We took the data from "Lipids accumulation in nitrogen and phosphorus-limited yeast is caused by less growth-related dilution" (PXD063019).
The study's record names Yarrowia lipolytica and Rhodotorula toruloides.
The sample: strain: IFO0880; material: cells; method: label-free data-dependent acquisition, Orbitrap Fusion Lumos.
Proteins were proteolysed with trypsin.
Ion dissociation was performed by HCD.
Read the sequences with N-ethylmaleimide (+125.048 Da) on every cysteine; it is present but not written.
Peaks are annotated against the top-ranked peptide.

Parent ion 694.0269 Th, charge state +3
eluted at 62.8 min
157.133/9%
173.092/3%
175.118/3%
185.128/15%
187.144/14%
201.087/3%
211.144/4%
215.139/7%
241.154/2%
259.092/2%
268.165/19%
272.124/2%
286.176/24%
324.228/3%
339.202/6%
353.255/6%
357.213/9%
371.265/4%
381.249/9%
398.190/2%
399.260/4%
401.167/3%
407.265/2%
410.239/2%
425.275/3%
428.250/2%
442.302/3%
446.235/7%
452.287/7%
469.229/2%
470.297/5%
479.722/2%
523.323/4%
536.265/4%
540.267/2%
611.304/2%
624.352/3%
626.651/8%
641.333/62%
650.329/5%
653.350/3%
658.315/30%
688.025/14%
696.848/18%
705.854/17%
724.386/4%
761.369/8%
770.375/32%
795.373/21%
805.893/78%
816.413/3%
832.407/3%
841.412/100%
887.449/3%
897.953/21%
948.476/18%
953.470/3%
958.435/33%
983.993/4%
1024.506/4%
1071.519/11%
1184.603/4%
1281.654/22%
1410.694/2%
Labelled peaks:
y1	175.118
y4	446.235
y6	658.315
y7	795.373
y7^2+	398.190
y8	958.435
y8^2+	479.722
y9	1071.519
y9^2+	536.265
y10	1184.603
y11	1281.654
y11^2+	641.333
y12	1410.694
y12^2+	705.854
y13^2+	770.375
y14^2+	805.893
y15^2+	841.412
y16^2+	897.953
y17^2+	948.476
y18^2+	983.993
b2	185.128
b3	286.176
b4	399.260
b5	470.297
y12-H2O^2+	696.848
y13-H2O^2+	761.369
y15-H2O^2+	832.407
b3-H2O	268.165
b4-H2O	381.249
b5-H2O	452.287
b6-H2O	523.323
a2	157.133
a4	371.265
a5	442.302
parent-H2O^3+	688.025
int AT	173.092
int TL-CO	187.144
int AE	201.087
int PL	211.144
int TL	215.139
int EE	259.092
int AAE	272.124
int PLI	324.228
int ATLA	357.213
int AAEE	401.167
int EEPL	469.229
int PLIYH	624.352
Peptide call: LATLAAEEPLIYHPDAAER (prob. 99%)
Formula: C93H146N24O30 | Calculated monoisotopic mass: 2079.0637 Da | Error: -2.3 ppm | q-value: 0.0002